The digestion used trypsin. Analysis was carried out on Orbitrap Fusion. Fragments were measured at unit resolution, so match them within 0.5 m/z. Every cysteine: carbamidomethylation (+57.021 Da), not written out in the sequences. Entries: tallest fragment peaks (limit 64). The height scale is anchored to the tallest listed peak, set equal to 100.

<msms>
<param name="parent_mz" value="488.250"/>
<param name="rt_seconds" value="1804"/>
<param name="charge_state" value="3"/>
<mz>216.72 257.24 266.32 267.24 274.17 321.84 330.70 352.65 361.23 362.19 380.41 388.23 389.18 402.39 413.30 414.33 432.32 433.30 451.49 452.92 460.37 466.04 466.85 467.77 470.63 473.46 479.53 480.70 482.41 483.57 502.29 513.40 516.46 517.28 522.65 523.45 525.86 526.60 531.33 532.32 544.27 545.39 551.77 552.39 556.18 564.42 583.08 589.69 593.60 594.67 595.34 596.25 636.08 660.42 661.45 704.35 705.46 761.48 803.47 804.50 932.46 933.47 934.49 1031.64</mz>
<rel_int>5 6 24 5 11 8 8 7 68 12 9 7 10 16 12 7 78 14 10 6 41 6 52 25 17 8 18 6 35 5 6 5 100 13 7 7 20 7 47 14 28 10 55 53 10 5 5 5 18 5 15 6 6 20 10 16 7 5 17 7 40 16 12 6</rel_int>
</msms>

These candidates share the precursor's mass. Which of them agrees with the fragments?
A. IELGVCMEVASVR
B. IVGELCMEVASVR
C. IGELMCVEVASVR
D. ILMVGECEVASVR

C; IGELMCVEVASVR. Ion types: b and y; matched: 13 for A, 12 for B, 17 for C and 11 for D.

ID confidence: 0.99
Peak assignments: y2 = 274.17, y3 = 361.23, y4 = 432.32, y4^2 = 216.72, y5 = 531.33, y5^2 = 266.32, y6 = 660.42, y6^2 = 330.70, y7^2 = 380.41, y8^2 = 460.37, y9^2 = 525.86, b4 = 413.30, b5 = 544.27, b6 = 704.35, b6^2 = 352.65, b7 = 803.47, b7^2 = 402.39, b8 = 932.46, b8^2 = 466.85, b9 = 1031.64, b9^2 = 516.46, b10^2 = 551.77, b11^2 = 595.34, y2-NH3 = 257.24, y5-H2O = 513.40, y6-H2O^2 = 321.84, y8-H2O^2 = 451.49, prec-H2O^3 = 482.41, y3 M+1 = 362.19, y4 M+1 = 433.30, y5 M+1 = 532.32, b5 M+1 = 545.39, y6 M+1 = 661.45, b6 M+1 = 705.46, b7 M+1 = 804.50, b8 M+1 = 933.47